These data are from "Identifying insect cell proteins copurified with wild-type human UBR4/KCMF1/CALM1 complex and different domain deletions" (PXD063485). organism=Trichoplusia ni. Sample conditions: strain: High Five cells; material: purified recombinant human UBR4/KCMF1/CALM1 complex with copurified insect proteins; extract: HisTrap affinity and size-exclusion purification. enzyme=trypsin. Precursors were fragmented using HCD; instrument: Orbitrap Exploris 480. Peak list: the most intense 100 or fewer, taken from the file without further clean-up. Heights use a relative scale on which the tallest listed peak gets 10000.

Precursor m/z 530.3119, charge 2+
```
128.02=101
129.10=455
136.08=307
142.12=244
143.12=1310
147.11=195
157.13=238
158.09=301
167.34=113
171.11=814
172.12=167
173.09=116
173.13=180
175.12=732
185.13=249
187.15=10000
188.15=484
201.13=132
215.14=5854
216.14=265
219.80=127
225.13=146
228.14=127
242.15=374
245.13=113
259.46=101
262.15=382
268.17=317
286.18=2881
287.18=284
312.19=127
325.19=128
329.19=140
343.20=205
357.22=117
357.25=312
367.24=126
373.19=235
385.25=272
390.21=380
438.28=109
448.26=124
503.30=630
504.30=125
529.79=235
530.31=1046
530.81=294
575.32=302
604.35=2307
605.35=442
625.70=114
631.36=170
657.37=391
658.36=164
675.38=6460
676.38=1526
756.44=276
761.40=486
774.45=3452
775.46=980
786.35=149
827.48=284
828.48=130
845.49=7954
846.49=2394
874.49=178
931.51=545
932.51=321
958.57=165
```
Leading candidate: TLAVATLQSR 0.99
Modified residues: none
Share of listed intensity explained: 89%
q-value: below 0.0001
Source protein: Rho guanine nucleotide exchange factor 7 isoform X2 (LOC113501504, A0A7E5WCM9)
Measured neutral mass: 1058.609 Da
Peak annotations: AV-CO internal (143.12); LA-CO internal (157.13); y1-NH3 (158.09); AV internal (171.11); AV internal iso1 (172.12); AT internal (173.09); y1 (175.12); LA internal (185.13); a2 (187.15); a2 iso1 (188.15); b2 (215.14); b2 iso1 (216.14); LQ internal (242.15); y2-NH3 (245.13); y2 (262.15); b3-H2O (268.17); b3 (286.18); b3 iso1 (287.18); TLQ-H2O internal (325.19); y6-H2O(2+) (329.19); TLQ internal (343.20); a4 (357.25); b4-H2O (367.24); y3-NH3 (373.19); b4 (385.25); y3 (390.21); b5-H2O (438.28); y4 (503.30); y4 iso1 (504.30); y5 (604.35); y5 iso1 (605.35); y6-H2O (657.37); y6-NH3 (658.36); y6 (675.38); y6 iso1 (676.38); y7-H2O (756.44); y7 (774.45); y7 iso1 (775.46); y8-H2O (827.48); y8-H2O iso1 (828.48); y8 (845.49); y8 iso1 (846.49); y9 (958.57)